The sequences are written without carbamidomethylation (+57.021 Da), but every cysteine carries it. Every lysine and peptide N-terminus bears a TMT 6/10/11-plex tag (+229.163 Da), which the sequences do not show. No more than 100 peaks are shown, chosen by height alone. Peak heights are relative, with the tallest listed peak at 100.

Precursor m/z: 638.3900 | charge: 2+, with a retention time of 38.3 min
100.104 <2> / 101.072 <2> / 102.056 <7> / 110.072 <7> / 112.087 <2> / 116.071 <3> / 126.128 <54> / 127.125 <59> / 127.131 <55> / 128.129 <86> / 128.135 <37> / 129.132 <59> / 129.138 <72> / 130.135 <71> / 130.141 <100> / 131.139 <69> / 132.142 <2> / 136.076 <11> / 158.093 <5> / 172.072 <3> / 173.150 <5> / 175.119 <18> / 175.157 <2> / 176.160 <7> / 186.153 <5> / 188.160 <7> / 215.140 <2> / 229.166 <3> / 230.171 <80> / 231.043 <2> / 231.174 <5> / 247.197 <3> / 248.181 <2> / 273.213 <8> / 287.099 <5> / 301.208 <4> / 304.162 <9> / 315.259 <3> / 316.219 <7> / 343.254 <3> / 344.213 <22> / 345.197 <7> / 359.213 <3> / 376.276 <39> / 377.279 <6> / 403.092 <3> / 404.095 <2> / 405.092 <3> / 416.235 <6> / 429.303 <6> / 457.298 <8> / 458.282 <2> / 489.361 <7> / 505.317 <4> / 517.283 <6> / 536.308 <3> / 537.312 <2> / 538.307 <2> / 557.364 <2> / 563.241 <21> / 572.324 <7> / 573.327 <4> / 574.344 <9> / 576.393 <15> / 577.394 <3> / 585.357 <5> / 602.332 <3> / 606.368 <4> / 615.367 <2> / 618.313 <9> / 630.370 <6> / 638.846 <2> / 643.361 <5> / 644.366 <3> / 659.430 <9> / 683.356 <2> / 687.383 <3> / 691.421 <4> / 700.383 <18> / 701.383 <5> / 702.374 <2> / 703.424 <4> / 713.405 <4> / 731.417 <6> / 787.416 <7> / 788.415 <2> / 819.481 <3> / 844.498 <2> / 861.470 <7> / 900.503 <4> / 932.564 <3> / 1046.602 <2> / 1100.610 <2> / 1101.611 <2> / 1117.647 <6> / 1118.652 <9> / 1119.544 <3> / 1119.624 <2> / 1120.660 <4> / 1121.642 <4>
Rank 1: NLQDSIK 98%
Mods: only the fixed ones; Calculated monoisotopic mass: 1274.7600 Da; Intensity explained: 74%; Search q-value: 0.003; Protein match: Microtubule-actin cross-linking factor 1, isoforms 1/2/3/4 (Macf1, Q9QXZ0); Residues: 804-810; Organism: Mus musculus; Precursor neutral mass: 1274.765 Da
Fragment ions: 101.072 Q immonium, 126.128 tag reporter, 127.125 tag reporter, 127.131 tag reporter, 128.129 tag reporter, 128.135 tag reporter, 129.132 tag reporter, 129.138 tag reporter, 130.135 tag reporter, 130.141 tag reporter, 131.139 tag reporter, 132.142 tag reporter M+1, 230.171 intact tag, 231.174 intact tag M+1, 316.219 a1, 344.213 b1, 376.276 y1, 377.279 y1 M+1, 429.303 a2, 457.298 b2, 489.361 y2, 557.364 a3, 576.393 y3, 577.394 y3 M+1, 585.357 b3, 683.356 b4-NH3, 691.421 y4, 700.383 b4, 701.383 b4 M+1, 787.416 b5, 788.415 b5 M+1, 819.481 y5, 900.503 b6, 932.564 y6

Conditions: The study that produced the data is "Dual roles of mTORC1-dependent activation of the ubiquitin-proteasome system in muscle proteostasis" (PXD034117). Species: Mus musculus. The sample: material: skeletal muscle. Digestion enzyme: trypsin. Instrument = Q Exactive HF.